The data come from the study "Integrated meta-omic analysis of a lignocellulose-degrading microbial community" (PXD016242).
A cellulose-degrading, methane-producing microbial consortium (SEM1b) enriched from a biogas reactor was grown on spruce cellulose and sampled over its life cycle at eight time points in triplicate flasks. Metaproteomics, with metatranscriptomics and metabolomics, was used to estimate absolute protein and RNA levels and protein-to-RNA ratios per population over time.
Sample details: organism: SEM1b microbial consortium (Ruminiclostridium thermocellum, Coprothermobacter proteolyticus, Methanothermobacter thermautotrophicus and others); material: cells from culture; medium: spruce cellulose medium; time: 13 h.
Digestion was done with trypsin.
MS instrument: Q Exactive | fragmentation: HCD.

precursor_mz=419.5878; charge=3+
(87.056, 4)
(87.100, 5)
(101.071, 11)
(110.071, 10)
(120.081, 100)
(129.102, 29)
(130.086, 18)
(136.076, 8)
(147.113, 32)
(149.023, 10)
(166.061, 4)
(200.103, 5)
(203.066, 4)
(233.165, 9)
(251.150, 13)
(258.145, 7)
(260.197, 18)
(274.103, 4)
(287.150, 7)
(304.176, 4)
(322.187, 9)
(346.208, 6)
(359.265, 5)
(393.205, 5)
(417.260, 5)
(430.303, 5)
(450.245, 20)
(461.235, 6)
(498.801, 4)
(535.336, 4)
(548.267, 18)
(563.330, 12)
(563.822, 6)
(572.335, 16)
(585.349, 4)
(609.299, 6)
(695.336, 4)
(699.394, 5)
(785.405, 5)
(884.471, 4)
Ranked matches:
1. LFRPANQAVLK | very high
Modified residues: none; Precursor error: +1.2 ppm; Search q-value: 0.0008; Protein match: Large ribosomal subunit protein bL20 (rplT, F4LW83); Neutral mass: 1255.742 Da; Order taken from the database: P4-A5
Fragment ions:
m/z 87.06: imm(N)
m/z 101.07: imm(Q)
m/z 120.08: imm(F)
m/z 129.10: y1-H2O
m/z 130.09: y1-NH3
m/z 147.11: y1
m/z 200.10: QA internal
m/z 233.17: a2
m/z 260.20: y2
m/z 304.18: FR internal
m/z 359.27: y3
m/z 417.26: b3
m/z 430.30: y4
m/z 498.80: y9^2+
m/z 563.82: y10-NH3^2+
m/z 572.34: y10^2+
m/z 585.35: b5
m/z 699.39: b6
Probably co-isolated: IHAQLFSDAQK, 3+, precursor 419.89. Ions: b2 251.15, b3 322.19, y3 346.21, b4 450.25, y4 461.24, y5 548.27, b5 563.33, y6 695.34